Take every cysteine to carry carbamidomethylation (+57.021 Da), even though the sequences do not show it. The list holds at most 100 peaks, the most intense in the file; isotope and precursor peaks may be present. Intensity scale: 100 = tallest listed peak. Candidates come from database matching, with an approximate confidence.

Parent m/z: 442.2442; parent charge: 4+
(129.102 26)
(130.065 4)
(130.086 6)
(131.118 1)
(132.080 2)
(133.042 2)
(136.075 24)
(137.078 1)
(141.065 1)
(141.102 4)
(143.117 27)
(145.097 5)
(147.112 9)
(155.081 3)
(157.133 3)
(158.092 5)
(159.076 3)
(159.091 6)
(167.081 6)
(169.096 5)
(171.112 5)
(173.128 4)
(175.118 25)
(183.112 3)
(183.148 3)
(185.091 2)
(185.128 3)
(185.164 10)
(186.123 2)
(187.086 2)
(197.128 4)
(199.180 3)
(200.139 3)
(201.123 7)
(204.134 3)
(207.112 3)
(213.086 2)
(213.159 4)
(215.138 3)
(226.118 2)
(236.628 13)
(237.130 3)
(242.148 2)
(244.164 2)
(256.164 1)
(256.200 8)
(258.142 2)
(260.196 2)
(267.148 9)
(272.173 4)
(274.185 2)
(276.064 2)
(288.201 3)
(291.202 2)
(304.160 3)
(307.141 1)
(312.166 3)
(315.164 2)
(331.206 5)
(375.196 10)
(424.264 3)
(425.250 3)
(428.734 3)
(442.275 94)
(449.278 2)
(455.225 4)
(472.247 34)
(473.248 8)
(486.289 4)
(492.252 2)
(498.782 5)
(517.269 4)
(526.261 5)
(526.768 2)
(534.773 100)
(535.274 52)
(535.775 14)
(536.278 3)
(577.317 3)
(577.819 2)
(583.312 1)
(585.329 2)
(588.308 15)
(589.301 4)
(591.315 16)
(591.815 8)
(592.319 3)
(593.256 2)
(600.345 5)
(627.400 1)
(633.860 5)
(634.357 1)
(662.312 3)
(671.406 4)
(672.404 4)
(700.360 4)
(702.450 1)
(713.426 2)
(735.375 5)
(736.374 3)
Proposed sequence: RLESVDRPDLLPAER
Conf.: near certain
Monoisotopic mass: 1764.9482 Da
Intensity explained: 41%
Bond coverage: 9 of 14
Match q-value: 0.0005
Protein's organism: Phaeodactylum tricornutum
Order not shown by the fragments: R1-V5, P8-D9
Peak annotations: y1-NH3 (158.09) | y1 (175.12) | y4 2+ (236.63) | y4 2+ M+1 (237.13) | y2 (304.16) | y3 (375.20) | b7 2+ (428.73) | y4-NH3 (455.23) | y4 (472.25) | y4 M+1 (473.25) | b9-NH3 2+ (526.26) | b9 2+ (534.77) | b9 2+ M+1 (535.27) | b9 2+ M+2 (535.78) | b9 2+ M+3 (536.28) | b5 (585.33) | b10 2+ (591.32) | b10 2+ M+1 (591.82) | b10 2+ M+2 (592.32) | b6 (700.36)

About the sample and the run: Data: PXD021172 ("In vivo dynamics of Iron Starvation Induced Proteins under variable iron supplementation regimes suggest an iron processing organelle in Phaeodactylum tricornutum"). Sample origin: Phaeodactylum tricornutum. The peptides come from proteins digested with trypsin. Instrument used: Q Exactive Plus.